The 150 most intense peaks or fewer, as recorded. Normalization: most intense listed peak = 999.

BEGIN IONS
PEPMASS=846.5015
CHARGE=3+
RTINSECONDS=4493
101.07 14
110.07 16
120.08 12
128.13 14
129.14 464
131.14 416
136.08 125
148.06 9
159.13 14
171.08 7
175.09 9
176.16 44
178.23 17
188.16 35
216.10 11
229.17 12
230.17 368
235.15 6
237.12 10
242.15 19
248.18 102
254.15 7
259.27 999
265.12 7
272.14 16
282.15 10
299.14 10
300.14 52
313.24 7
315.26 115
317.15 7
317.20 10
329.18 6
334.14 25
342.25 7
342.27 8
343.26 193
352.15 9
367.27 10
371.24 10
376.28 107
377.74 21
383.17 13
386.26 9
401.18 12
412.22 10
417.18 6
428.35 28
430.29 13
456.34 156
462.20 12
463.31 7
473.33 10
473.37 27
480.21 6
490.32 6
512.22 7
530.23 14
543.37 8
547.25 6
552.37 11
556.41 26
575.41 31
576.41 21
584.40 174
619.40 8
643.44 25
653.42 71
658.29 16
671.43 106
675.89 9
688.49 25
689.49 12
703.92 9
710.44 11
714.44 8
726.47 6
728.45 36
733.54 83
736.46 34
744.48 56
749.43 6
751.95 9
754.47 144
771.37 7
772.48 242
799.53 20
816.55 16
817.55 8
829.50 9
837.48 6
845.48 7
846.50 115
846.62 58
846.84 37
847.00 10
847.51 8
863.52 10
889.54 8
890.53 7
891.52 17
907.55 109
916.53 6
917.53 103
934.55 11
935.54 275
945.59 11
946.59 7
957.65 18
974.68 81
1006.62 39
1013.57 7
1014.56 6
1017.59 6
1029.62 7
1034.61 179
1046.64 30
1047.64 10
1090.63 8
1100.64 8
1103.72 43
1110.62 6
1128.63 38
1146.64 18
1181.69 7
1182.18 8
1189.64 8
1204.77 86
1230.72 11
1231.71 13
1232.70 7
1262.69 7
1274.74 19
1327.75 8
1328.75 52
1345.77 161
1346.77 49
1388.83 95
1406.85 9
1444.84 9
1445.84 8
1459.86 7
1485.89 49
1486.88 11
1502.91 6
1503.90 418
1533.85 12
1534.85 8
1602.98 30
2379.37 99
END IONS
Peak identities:
mz,ion
376.28,y1 +K(tmt)
733.54,y2 +K(tmt)
367.27,y2++
974.68,y4 +QL
1103.72,y5 +E
552.37,y5++
1204.77,y6 +T
1406.85,y7 +W(ox)
703.92,y7++
1503.90,y8 +P
1602.98,y9 +V
343.26,b1 +(tmt)-L
456.34,b2 +L
584.40,b3 +Q
671.43,b4 +S
772.48,b5 +T
935.54,b6 +Y
1034.61,b7 +V
957.65,y4-NH3
1388.83,y7-H2O
1485.89,y8-H2O
653.42,b4-H2O
754.47,b5-H2O
917.53,b6-H2O
1017.59,b7-NH3
315.26,a1
428.35,a2
556.41,a3
643.44,a4
744.48,a5
907.55,a6
1006.62,a7
216.10,int. QS
237.12,int. TY-CO
242.15,int. LQ
265.12,int. TY
272.14,int. PW(ox)-CO
299.14,int. QST-H2O
300.14,int. PW(ox)
317.15,int. QST
329.18,int. LQS
334.14,int. STY-H2O
352.15,int. STY
383.17,int. PW(ox)T-H2O
401.18,int. PW(ox)T
480.21,int. QSTY
530.23,int. PW(ox)TE
658.29,int. PW(ox)TEQ
728.45,int. EQLK(tmt)
771.37,int. PW(ox)TEQL
101.07,imm Q
136.08,imm Y
230.17,intact tag
128.13,tag reporter
129.14,tag reporter
131.14,tag reporter
First choice: (tmt)-LLQSTYVPW(ox)TEQLK(tmt)K(tmt)
Estimated probability: 70%

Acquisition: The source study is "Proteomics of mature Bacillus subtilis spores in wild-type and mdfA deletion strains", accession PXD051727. The sample was obtained from Bacillus subtilis PY79. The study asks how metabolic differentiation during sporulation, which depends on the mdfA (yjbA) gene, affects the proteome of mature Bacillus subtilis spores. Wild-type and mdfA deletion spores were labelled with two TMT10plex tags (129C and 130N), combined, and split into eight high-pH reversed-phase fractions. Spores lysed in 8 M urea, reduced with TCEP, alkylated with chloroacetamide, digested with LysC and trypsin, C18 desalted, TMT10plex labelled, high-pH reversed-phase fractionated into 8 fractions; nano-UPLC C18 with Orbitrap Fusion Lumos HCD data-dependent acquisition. Sample details: strain: PY79; material: mature spores; extract: high pH reversed-phase peptide fraction; fraction: 7. Protein digestion was performed with trypsin.